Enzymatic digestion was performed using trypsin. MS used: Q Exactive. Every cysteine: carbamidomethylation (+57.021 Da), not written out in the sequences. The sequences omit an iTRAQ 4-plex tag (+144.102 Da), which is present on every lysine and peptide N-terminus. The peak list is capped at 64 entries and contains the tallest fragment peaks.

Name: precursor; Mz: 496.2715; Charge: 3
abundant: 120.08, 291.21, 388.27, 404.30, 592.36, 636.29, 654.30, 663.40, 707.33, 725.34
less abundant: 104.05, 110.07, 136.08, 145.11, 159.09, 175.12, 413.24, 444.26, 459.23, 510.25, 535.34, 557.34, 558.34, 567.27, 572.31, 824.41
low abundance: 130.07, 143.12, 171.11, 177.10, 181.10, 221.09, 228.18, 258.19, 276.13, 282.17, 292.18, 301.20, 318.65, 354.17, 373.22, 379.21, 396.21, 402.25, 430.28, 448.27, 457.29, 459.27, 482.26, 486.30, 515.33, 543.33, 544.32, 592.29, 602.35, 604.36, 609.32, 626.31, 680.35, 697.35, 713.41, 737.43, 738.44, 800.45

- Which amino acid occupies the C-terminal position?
  Lysine (K)

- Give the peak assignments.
  - 104.05: Imm-M
- 120.08: Imm-F
- 143.12: int(AV-CO)
- 145.11: tag ion
- 171.11: int(AV)
- 291.21: y_1
- 292.18: b_1
- 379.21: b_2
- 404.30: y_2
- 482.26: a_3
- 510.25: b_3
- 535.34: y_3
- 567.27: b_4
- 592.36: y_4
- 626.31: a_5
- 636.29: b_5-H2O
- 654.30: b_5
- 663.40: y_5
- 697.35: a_6
- 707.33: b_6-H2O
- 725.34: b_6
- 824.41: b_7

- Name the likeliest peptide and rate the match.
  FSMGSAVAGMLK, high